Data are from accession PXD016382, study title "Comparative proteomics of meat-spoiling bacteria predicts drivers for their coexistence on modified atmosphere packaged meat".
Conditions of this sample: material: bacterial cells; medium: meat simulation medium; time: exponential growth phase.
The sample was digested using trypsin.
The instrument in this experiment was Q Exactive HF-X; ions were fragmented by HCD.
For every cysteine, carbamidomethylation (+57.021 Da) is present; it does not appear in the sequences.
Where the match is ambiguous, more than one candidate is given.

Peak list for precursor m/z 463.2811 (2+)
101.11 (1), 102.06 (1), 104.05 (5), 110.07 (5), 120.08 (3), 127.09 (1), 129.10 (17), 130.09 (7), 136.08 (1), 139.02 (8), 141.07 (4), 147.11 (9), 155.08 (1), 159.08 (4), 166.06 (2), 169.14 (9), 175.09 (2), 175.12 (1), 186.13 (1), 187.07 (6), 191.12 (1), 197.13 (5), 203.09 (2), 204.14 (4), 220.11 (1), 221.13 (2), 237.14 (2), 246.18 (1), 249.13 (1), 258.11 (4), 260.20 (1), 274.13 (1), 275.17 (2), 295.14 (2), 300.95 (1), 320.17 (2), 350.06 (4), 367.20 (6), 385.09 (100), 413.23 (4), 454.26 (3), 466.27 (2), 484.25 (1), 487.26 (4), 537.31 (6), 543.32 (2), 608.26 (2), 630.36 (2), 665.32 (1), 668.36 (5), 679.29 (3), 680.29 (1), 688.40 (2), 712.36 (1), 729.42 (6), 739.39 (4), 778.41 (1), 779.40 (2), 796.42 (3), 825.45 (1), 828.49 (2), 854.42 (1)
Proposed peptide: PVVSPAEVK
P(correct): 0.90
Modifications: none; Explained intensity: 21%; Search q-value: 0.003; From protein: Small ribosomal subunit protein bS16 (rpsP, A0A2R8A0L3); Position in protein: 42-50; Taxon: Carnobacterium divergens; Specificity: one end was not made by the enzyme; Residues the ladder does not order: P5-E7
Assigned peaks: 129.10 is y1-H2O; 147.11 is y1; 169.14 is a2; 130.09 is y1-NH3; 729.42 is y7; 197.13 is b2; 543.32 is y5; 630.36 is y6; 828.49 is y8; 246.18 is y2; 102.06 is E immonium; 101.11 is K immonium